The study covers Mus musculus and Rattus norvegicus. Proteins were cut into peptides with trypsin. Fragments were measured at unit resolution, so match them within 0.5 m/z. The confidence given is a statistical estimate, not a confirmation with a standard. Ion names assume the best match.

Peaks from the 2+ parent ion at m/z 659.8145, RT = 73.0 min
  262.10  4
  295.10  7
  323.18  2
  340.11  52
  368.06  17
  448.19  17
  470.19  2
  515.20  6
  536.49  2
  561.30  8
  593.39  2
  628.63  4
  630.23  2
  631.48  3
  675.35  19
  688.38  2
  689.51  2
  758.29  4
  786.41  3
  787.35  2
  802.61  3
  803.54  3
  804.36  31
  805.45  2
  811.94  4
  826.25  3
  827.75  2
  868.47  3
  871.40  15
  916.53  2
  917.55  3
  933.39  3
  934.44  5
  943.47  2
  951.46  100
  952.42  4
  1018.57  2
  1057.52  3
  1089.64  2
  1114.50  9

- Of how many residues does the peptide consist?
  A total of 9 residues.

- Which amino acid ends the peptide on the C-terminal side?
  R = arginine.

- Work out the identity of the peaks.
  {"y2 +SR": 262.10, "y3 +W": 448.19, "y4 +L": 561.30, "y5 +N": 675.35, "y6 +E": 804.36, "y7 +F": 951.46, "y8 +Y": 1114.50, "b2 +[+57.0215]-FY": 368.06, "b3 +F": 515.20, "b5 +EN": 758.29, "b6 +L": 871.40, "b7 +W": 1057.52, "y6-H2O": 786.41, "y7-H2O": 933.39, "y7-NH3": 934.44, "a2": 340.11, "y6 iso1": 805.45, "y7 iso1": 952.42}

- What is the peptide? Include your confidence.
  [+57.0215]-FYFENLWSR
Confidence: fairly confident

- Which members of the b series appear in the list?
  b2, b3, b5, b6 and b7.

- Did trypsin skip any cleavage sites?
  No, none.